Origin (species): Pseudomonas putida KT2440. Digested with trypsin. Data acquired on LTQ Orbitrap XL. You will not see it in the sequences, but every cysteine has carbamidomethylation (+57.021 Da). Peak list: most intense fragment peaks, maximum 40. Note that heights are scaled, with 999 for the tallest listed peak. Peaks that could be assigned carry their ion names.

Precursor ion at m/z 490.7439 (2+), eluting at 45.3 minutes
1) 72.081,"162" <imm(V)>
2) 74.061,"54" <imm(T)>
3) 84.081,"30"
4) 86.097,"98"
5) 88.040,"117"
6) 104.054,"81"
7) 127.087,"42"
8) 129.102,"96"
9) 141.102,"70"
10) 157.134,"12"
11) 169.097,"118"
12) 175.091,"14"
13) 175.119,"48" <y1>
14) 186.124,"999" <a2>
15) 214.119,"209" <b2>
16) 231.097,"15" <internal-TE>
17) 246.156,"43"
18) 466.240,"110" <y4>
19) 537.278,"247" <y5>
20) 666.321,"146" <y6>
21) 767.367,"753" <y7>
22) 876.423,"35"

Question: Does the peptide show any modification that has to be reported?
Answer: No modifications to list.

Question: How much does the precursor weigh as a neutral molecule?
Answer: M = (m/z − 1.00728) × 2 = 979.473 Da.

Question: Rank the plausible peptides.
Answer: NVTEAGAYR
Certainty: high

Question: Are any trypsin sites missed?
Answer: Missed sites: 0.

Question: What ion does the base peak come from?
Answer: What appears at m/z 186.124 is a2, namely the first 2 residues (NV), charge 1+, minus CO.

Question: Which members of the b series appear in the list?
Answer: b2.